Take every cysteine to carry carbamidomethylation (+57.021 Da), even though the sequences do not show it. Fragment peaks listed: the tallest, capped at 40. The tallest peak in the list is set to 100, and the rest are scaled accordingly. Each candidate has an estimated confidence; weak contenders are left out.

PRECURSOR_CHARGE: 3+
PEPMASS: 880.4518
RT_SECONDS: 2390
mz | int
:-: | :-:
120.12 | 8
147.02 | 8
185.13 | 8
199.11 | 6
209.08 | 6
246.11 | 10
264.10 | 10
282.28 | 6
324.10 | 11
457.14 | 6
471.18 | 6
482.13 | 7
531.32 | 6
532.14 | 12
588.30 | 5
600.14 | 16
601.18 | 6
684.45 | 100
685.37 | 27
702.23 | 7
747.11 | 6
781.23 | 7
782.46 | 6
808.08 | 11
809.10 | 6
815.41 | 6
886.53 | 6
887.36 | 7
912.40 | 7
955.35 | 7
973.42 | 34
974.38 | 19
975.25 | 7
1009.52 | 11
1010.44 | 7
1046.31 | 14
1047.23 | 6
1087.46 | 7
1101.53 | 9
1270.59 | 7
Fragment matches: y1 at 147.02; y2 at 246.11; y6 at 702.23; y7 at 815.41; y8 at 886.53; y12 at 1270.59; y13^2 at 684.45; b3 at 324.10; y4-NH3 at 457.14; b2-H2O at 209.08; b5-H2O at 532.14; b7-H2O at 808.08; a2 at 199.11; y9 or b8 at 973.42; y20-NH3^2 or y20-H2O^2 at 1101.53; immonium F at 120.12; b7-H2O 13C at 809.10
ID: EPPPEFEFIADPPSISALDLDIVK - strong, 90%
Elemental formula: C123H187N25O39
Calculated monoisotopic mass: 2638.3418 Da
Precursor mass error: -3.1 ppm
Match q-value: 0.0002
Protein match: Splicing factor 3A subunit 1 (Sf3a1, Q9VEP9)
Position in protein: 130-153
Protein's organism: Drosophila melanogaster
Stretches of unproven order: E1-P3, P4-D11, P13-S16, D19-I22

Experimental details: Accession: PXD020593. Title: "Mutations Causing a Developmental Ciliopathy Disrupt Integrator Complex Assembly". Species in the dataset: Drosophila melanogaster and Homo sapiens. The protease used was trypsin. Recorded on Orbitrap Fusion. Expect fragment mass errors of up to 0.5 m/z.